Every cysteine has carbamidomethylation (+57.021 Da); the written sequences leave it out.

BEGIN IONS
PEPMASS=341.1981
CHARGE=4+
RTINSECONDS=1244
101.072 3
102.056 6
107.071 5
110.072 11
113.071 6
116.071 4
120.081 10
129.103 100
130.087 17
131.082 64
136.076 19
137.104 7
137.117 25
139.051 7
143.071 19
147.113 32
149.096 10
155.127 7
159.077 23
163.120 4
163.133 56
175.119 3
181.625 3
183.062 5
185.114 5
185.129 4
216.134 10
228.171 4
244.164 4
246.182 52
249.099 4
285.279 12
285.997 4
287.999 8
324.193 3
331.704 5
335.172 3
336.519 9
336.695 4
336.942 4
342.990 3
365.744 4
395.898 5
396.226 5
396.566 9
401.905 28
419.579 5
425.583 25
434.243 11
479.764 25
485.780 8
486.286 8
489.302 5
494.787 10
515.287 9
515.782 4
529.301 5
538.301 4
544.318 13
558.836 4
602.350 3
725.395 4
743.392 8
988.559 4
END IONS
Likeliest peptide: SASKEELKKDVK [99%]
Modified residues: none
Precursor error: +5.2 ppm
Explained intensity: 52%
Cleavages seen: 8 of 11
Organism: Homo sapiens
Order not fixed by the main ion series: L7-K8, K9-D10
Fragment matches:
129.103 → y1-H2O
131.082 → a2
246.182 → y2
147.113 → y1
401.905 → y10³⁺
425.583 → y11³⁺
159.077 → b2
130.087 → y1-NH3
494.787 → y8²⁺
486.286 → y8-H2O²⁺ M+1
485.780 → y8-H2O²⁺
102.056 → imm(E)
489.302 → y4
336.695 → precursor-H2O⁴⁺
558.836 → y9²⁺
365.744 → y6²⁺
244.164 → y6³⁺
336.942 → precursor-NH3⁴⁺
228.171 → y2-H2O
988.559 → y8
602.350 → y10²⁺

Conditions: Sample origin: Homo sapiens. Experimental condition: material: prostate tissue, FFPE radical prostatectomy; extract: whole cell protein extract, FASP digest; method: super-SILAC spike-in, SAX fractionation, Q Exactive. The protein sample was treated with trypsin for digestion. Fragmented by HCD.